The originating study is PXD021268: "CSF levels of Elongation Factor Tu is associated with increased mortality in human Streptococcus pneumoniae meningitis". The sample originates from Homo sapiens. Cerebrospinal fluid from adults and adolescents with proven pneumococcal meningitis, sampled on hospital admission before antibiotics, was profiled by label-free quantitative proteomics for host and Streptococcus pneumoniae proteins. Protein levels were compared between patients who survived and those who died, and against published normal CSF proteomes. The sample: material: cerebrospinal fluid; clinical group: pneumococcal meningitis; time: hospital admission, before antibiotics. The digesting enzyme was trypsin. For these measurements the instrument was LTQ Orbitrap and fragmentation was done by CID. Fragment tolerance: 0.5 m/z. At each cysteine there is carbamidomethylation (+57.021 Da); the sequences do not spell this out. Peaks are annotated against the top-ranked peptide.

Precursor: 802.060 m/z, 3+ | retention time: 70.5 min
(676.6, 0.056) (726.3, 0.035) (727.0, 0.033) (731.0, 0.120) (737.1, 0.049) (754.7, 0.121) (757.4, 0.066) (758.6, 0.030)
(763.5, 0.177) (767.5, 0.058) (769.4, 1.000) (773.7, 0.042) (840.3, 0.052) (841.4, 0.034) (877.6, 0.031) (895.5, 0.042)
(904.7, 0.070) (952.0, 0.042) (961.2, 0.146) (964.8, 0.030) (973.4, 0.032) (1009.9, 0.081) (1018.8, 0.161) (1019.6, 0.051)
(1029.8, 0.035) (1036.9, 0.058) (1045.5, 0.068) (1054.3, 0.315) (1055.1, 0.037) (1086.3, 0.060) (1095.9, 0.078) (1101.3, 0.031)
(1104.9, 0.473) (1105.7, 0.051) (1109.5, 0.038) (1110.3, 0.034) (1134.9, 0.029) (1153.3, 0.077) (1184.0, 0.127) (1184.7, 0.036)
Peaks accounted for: b_7 at 726.3, y_14-H2O(2+) at 754.7, y_14(2+) at 763.5, y_17(2+) at 961.2, y_18-H2O(2+) or y_18-NH3(2+) at 1009.9, y_18(2+) at 1018.8, y_19(2+) at 1054.3, y_20(2+) at 1104.9
Potential peptides:
* VPTADLEDVLPLAEDITNILSK and a potassium ion in place of a proton (+37.956 Da), position not fixed by the fragments (prob. 40%)